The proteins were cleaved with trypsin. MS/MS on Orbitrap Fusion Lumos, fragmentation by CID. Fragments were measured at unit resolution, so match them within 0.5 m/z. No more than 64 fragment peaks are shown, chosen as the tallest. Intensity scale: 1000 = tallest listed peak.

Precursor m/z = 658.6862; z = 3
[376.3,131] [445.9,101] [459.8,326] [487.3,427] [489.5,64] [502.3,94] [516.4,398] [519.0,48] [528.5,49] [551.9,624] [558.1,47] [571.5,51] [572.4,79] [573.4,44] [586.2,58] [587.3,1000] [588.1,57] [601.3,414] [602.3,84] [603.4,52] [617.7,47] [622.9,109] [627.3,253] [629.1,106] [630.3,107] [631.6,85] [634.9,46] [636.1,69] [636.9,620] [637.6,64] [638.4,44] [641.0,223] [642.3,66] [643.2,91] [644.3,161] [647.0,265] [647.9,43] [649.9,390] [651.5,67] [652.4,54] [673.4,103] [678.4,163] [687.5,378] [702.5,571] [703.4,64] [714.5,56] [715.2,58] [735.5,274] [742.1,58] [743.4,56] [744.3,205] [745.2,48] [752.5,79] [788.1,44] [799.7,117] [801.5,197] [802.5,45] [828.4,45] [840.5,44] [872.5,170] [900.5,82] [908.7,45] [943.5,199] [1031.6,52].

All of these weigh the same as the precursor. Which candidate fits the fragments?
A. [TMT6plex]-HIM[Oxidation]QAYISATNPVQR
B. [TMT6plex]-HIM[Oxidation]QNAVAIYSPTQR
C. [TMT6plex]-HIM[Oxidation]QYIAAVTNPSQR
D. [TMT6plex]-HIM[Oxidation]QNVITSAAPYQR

Select C ([TMT6plex]-HIM[Oxidation]QYIAAVTNPSQR). The b and y ions that match come to 5 for A, 4 for B, 17 for C and 3 for D.

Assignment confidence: confident, 99%
Annotated peaks: b5 2+ (459.8), y4 (487.3), b6 2+ (516.4), b7 2+ (551.9), b8 2+ (587.3), y5 (601.3), y5 isotope (602.3), b3 (627.3), b9 2+ (636.9), b10-H2O 2+ (678.4), b10 2+ (687.5), y6 (702.5), y6 isotope (703.4), b11-H2O 2+ (735.5), b11 2+ (744.3), y7 (801.5), y7 isotope (802.5), y8 (872.5), b14 2+ or b5-H2O (900.5), y9 (943.5), b6 (1031.6)